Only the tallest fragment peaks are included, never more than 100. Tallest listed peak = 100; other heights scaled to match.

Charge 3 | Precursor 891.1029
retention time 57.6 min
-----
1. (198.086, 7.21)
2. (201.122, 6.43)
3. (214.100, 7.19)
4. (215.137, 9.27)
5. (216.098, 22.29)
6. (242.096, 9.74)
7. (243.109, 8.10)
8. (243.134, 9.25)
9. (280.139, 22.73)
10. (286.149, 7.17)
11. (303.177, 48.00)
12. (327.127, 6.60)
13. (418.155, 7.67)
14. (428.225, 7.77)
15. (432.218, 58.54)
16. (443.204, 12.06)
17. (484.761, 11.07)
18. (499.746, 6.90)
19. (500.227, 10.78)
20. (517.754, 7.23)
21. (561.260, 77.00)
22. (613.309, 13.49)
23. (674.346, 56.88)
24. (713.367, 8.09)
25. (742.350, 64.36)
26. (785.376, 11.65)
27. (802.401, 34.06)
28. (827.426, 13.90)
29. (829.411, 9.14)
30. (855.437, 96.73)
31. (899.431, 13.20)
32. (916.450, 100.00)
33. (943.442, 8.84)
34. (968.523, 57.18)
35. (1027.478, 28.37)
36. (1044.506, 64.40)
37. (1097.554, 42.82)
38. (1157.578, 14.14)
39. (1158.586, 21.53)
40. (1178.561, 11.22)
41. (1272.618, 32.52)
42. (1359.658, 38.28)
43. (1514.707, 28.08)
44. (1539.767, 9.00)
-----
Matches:
1. AAHYGLELLESQSDLQNQLEEQR (prob. 99%)
Formula: C113H179N33O42
Monoisotopic mass: 2670.2885 Da
Intensity explained: 89%
Bonds covered: 18 of 22
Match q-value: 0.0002
Observed mass: 2670.287 Da
Residues whose order the peaks leave open: A1-H3, S11-Q12, Q22-R23
Identified fragments:
internal-SQ-H2O: 198.086
internal-LE-CO: 215.137
internal-SQ: 216.098
internal-QN: 243.109
internal-LE: 243.134
b3: 280.139
y2-NH3: 286.149
y2: 303.177
internal-SQSD: 418.155
b8(2+): 428.225
y3: 432.218
b4: 443.204
b9(2+): 484.761
b5: 500.227
y4: 561.260
b6: 613.309
y5: 674.346
b7: 742.350
y6-NH3: 785.376
y6: 802.401
b8: 855.437
y7-NH3: 899.431
y7: 916.450
b9: 968.523
y8-NH3: 1027.478
y8: 1044.506
b10: 1097.554
y9: 1157.578
y10: 1272.618
y11: 1359.658
b14: 1514.707

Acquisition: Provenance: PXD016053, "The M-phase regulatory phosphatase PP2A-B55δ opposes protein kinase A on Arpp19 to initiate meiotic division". Origin (species): Xenopus laevis. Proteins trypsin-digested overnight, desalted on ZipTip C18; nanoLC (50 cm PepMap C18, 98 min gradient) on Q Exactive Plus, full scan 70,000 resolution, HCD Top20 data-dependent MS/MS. Proteolytic enzyme: trypsin. Measured on Q Exactive Plus.